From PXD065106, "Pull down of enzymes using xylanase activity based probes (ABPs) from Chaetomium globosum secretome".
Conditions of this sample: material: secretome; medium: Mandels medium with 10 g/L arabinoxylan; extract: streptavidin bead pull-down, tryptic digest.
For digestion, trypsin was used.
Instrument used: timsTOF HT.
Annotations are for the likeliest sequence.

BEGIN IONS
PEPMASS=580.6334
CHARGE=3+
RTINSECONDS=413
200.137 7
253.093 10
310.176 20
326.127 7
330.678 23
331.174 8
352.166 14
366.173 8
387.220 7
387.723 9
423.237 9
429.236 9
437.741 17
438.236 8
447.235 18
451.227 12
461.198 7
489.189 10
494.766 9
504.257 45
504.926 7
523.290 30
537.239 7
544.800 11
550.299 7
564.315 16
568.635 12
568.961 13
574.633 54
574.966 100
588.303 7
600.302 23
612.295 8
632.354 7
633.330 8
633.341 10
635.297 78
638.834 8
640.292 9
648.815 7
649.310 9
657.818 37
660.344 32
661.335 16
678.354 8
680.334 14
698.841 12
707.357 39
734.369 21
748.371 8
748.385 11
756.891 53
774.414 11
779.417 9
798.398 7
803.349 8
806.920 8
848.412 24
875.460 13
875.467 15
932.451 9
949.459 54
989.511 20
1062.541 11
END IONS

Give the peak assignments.
y2 +YK = 310.176; y3 +H = 447.235; y4 +G = 504.257; y5 +M = 635.297; y6 +V = 734.369; y7 +N = 848.412; y8 +T = 949.459; y9 +I = 1062.541; y10++ +H = 600.302; y11++ +D = 657.818; y12++ +V = 707.357; y13++ +V = 756.891; y13+++ = 504.926; b6 = 678.354; y11-H2O++ = 648.815; y11-NH3++ = 649.310; y12-NH3++ = 698.841; y13-NH3++ = 748.371; b5-H2O = 523.290; b6-H2O = 660.344; b6-NH3 = 661.335; b6-H2O++ = 330.678; b6-NH3++ = 331.174; b7-NH3 = 774.414; b7-H2O++ = 387.220; b8-NH3 = 875.460; b8-H2O++ = 437.741; b8-NH3++ = 438.236; b9-NH3 = 989.511; b9-H2O++ = 494.766; a2 = 200.137; precursor-H2O+++ = 574.633; precursor-NH3+++ = 574.966; int DH = 253.093; int MGH = 326.127; int MGHY = 489.189

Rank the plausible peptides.
QVVVDHITNVMGHYK
Match confidence: secure